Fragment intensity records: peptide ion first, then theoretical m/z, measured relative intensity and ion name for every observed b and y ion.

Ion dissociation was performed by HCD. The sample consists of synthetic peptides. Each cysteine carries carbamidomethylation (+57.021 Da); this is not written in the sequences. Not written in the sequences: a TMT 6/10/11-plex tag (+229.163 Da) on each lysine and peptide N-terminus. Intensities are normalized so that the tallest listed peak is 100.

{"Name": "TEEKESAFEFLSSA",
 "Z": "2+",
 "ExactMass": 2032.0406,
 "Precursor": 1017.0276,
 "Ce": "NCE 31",
 "mz_array": [828.930, 755.396, 885.472, 928.988, 690.874, 617.340, 972.504, 1509.784, 264.119, 331.218, 460.260, 589.303, 1075.604, 1233.673, 1380.741, 177.087, 377.203, 524.271, 946.561, 1162.636, 1656.852],
 "intensity_array": [100, 82, 77, 36, 21, 14, 13, 6, 4, 4, 4, 4, 4, 4, 4, 3, 1, 1, 1, 1, 1],
 "annotation": ["b10 2+", "b9 2+", "b11 2+", "b12 2+", "b8 2+", "b7 2+", "b13 2+", "b9", "y3", "b1", "b2", "b3", "b5", "b7", "b8", "y2", "y4", "y5", "b4", "b6", "b10"]}

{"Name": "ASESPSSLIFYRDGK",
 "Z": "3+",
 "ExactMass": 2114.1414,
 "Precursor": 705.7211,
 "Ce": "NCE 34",
 "mz_array": [433.297, 301.207, 376.276, 517.282, 548.324, 604.314, 756.425, 799.941, 841.933, 907.978, 875.431, 988.515],
 "intensity_array": [100, 50, 50, 50, 50, 50, 50, 50, 50, 50, 25, 25],
 "annotation": ["y2", "b1", "y1", "b3", "y3", "b4", "y11 2+", "y12 2+", "b13 2+", "y14 2+", "b7", "b8"]}

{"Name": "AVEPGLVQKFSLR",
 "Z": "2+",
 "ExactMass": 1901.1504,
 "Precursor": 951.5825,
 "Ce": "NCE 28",
 "mz_array": [1373.847, 529.318, 301.207, 687.427, 400.276, 1502.889, 1601.958, 175.119, 1728.046, 796.477, 864.527, 1007.620, 1106.688, 1276.794, 751.948, 801.482, 895.545, 764.469, 807.985, 879.561, 288.203, 375.235, 522.303, 683.393, 690.934, 1219.772, 626.371, 638.901, 1023.604, 1380.861, 1614.962],
 "intensity_array": [100, 71, 44, 37, 35, 27, 16, 15, 8, 7, 7, 7, 7, 7, 6, 6, 6, 5, 4, 4, 3, 3, 3, 3, 3, 3, 2, 2, 2, 2, 2],
 "annotation": ["y10", "b3", "b1", "y10 2+", "b2", "y11", "y12", "y1", "b12", "b6", "b12 2+", "y6", "y7", "y9", "y11 2+", "y12 2+", "b7", "b10 2+", "b11 2+", "y5", "y2", "y3", "y4", "b5", "b9 2+", "y8", "b4", "y9 2+", "b8", "b9", "b11"]}

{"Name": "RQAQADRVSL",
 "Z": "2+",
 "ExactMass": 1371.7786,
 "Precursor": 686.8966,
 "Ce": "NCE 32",
 "mz_array": [474.303, 899.490, 528.299, 621.349, 386.271, 987.522, 450.248, 577.833, 859.463, 219.134, 514.330, 784.463, 589.330],
 "intensity_array": [100, 67, 45, 27, 26, 19, 12, 11, 6, 5, 5, 4, 3],
 "annotation": ["y4", "b6", "b7 2+", "b9 2+", "b1", "y9", "b6 2+", "b8 2+", "y8", "y2", "b2", "b5", "y5"]}

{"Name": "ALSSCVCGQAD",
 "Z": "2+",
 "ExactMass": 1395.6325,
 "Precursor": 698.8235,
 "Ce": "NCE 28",
 "mz_array": [847.455, 748.386, 1007.485, 205.082, 550.193, 1064.507, 414.291, 588.355, 501.323, 1192.565, 134.045, 390.162, 301.207, 333.140],
 "intensity_array": [100, 45, 27, 12, 12, 12, 7, 7, 6, 6, 5, 5, 4, 4],
 "annotation": ["b6", "b5", "b7", "y2", "y5", "b8", "b2", "b4", "b3", "b9", "y1", "y4", "b1", "y3"]}

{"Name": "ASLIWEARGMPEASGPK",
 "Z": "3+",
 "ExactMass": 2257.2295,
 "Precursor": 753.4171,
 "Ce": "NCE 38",
 "mz_array": [665.361, 614.407, 473.328, 914.514, 501.323, 688.419, 388.239, 530.350, 929.529, 617.382, 800.487, 301.207, 979.522, 376.276, 785.916, 822.922, 879.464, 672.868, 1102.576, 721.395, 457.761, 817.462, 936.006, 607.348, 893.461, 864.951, 1000.567, 729.882, 821.435, 629.842, 237.168],
 "intensity_array": [100, 68, 56, 55, 45, 43, 37, 36, 36, 32, 31, 30, 24, 21, 20, 19, 19, 13, 13, 12, 11, 11, 11, 10, 10, 7, 7, 6, 6, 5, 4],
 "annotation": ["y11 2+", "b4", "y2", "y7", "b3", "y5", "b2", "y3", "b6", "y4", "b5", "b1", "y16 2+", "y1", "b12 2+", "y13 2+", "y14 2+", "b10 2+", "y9", "b11 2+", "y7 2+", "y6", "y15 2+", "b9 2+", "b15 2+", "b14 2+", "b7", "y12 2+", "b13 2+", "y10 2+", "y2 2+"]}

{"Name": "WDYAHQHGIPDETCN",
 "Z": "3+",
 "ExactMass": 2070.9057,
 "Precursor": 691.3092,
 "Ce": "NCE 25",
 "mz_array": [669.333, 293.091, 839.894, 612.791, 133.061, 890.418, 735.261, 775.373, 970.433, 394.139, 584.280, 531.276, 515.751, 1030.494, 717.859, 765.377, 902.436, 1337.659, 451.722],
 "intensity_array": [100, 39, 30, 26, 24, 21, 18, 16, 9, 8, 7, 5, 3, 3, 2, 2, 2, 2, 1],
 "annotation": ["b9 2+", "y2", "b12 2+", "b8 2+", "y1", "b13 2+", "y6", "b11 2+", "b14 2+", "y3", "b7 2+", "b2", "b6 2+", "b6", "b10 2+", "b4", "b5", "b9", "b5 2+"]}